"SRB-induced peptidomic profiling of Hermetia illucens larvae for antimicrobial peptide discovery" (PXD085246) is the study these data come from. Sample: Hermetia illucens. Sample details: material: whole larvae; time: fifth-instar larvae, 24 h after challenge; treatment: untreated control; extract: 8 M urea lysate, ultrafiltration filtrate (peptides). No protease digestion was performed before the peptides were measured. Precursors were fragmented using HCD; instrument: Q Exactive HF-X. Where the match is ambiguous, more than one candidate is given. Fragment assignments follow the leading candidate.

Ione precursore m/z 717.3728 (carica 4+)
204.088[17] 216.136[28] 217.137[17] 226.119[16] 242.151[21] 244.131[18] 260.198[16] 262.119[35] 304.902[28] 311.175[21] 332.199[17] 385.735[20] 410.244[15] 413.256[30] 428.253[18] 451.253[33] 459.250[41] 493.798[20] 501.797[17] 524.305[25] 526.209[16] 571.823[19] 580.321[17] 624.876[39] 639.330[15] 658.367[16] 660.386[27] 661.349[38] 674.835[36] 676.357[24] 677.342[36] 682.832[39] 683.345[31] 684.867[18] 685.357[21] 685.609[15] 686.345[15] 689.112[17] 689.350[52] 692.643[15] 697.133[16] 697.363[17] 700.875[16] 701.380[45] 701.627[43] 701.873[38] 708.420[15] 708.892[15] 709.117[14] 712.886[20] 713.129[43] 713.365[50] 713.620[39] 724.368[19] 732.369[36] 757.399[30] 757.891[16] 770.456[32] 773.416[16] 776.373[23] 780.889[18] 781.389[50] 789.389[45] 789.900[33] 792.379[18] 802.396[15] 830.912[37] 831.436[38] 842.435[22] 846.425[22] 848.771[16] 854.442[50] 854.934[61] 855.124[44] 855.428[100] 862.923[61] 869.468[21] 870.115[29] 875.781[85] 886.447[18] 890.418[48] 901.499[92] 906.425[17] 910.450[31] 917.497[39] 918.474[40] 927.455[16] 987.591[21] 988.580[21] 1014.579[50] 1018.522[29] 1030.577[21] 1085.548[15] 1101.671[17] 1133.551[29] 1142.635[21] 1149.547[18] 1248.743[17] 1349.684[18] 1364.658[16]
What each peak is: 677.342 [y5]; 792.379 [y6 +D]; 906.425 [y7 +N]; 1149.547 [y9 +DK]; 639.330 [y10++ +K]; 1364.658 [y11 +S]; 682.832 [y11++]; 732.369 [y12++ +V]; 789.389 [y13++ +N]; 862.923 [y14++ +F]; 875.781 [y22+++]; 918.474 [y23+++ +K]; 689.112 [y23++++]; 242.151 [b2 +(ac)-AK]; 770.456 [b7]; 385.735 [b7++]; 901.499 [b8 +M]; 451.253 [b8++]; 1014.579 [b9 +I]; 1142.635 [b10 +Q]; 571.823 [b10++]; 780.889 [y13-NH3++]; 311.175 [b3-H2O]; 713.129 [parent-NH3++++]
Interpretation: (ac)-AKSTRLAMIQFNVSKDKNDNLQRM(ox)
Probability: 98%
Modified residues: acetylation on the N-terminus and oxidation on M24
Molecular formula: C120H204N38O39S2
Theoretical neutral mass: 2865.4589 Da
Error: +1.1 ppm
Backbone bonds with an ion: 14 of 23
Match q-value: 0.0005
Source protein: omega-amidase (HERILL_LOCUS7309, A0A7R8UPA0)
Protein positions: 2-25
Organism: Hermetia illucens